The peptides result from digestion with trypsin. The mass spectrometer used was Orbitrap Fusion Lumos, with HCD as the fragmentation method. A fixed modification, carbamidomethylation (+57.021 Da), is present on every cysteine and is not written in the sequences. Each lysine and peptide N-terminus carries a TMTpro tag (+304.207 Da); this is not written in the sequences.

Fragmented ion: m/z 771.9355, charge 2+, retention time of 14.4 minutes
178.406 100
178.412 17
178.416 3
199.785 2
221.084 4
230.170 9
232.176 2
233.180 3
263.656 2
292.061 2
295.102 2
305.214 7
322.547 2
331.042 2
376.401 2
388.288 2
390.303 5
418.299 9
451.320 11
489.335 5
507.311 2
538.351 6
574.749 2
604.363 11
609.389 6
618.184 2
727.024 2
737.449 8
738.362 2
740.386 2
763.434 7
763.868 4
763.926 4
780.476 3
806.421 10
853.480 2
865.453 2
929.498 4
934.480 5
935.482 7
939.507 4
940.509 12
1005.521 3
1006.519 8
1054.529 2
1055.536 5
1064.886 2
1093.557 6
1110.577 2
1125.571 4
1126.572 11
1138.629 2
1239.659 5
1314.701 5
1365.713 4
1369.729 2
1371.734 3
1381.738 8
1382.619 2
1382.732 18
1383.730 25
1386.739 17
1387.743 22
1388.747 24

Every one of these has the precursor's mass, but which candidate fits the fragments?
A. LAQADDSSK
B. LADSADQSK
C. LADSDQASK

C

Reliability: almost certain, 99%
Assigned peaks:
- b3, 604.363
- y1, 451.320
- b5, 806.421
- b1, 418.299
- y4, 737.449
- whole tag, 305.214
- y2, 538.351
- y3, 609.389
- b2, 489.335
- a1, 390.303
- b6, 934.480
- y6, 939.507
- y8, 1125.571
- b7, 1005.521
- y7, 1054.529